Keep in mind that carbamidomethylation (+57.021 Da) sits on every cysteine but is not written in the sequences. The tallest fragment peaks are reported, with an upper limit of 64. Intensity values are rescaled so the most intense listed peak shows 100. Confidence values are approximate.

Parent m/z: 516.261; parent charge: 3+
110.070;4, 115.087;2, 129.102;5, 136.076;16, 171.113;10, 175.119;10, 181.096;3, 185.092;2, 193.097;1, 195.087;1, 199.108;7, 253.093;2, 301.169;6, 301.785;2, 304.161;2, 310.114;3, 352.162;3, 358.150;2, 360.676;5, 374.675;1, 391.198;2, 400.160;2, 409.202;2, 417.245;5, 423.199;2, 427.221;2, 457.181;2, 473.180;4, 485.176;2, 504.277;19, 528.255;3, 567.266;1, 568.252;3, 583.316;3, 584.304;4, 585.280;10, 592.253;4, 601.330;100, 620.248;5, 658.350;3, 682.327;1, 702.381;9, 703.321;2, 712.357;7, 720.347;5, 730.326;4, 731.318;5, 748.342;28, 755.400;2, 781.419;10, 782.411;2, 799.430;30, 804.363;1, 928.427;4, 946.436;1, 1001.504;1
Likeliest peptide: KFDHGYPTPSLER
Probability: 99%
Runners-up: none
PTMs: none
Matched intensity: 87%
Cleavages seen: 10 of 12
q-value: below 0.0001
From protein: Amine oxidase domain-containing protein (SMACR_02507, A0A8S8ZV60)
Location: 412-424
Species: Sordaria macrospora
Stretches of unproven order: K1-D3
Ion assignments: 601.330 = y5, 799.430 = y7, 748.342 = b6, 504.277 = y4, 136.076 = imm(Y), 171.113 = int. PT-CO, 781.419 = y7-H2O, 585.280 = b5, 175.119 = y1, 702.381 = y6, 199.108 = int. PT, 301.169 = y5²⁺, 720.347 = a6, 731.318 = b6-NH3, 417.245 = y3, 473.180 = int. DHGY, 110.070 = imm(H), 584.304 = y5-NH3, 928.427 = b8-H2O, 730.326 = b6-H2O, 583.316 = y5-H2O, 181.096 = int. PT-H2O, 528.255 = b4, 568.252 = b5-NH3, 310.114 = int. DHG, 423.199 = b7²⁺, 400.160 = int. FDH, 782.411 = y7-NH3, 358.150 = int. HGY, 457.181 = int. FDHG, 253.093 = int. DH, 391.198 = b3, 185.092 = int. PS, 304.161 = y2, 427.221 = int. PSLE, 195.087 = int. HG, 1001.504 = y9-H2O, 567.266 = b5-H2O, 946.436 = b8, 374.675 = b6²⁺

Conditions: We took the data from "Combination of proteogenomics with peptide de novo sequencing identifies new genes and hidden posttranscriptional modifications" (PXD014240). Origin (species): Sordaria macrospora. Protease for the digest: trypsin.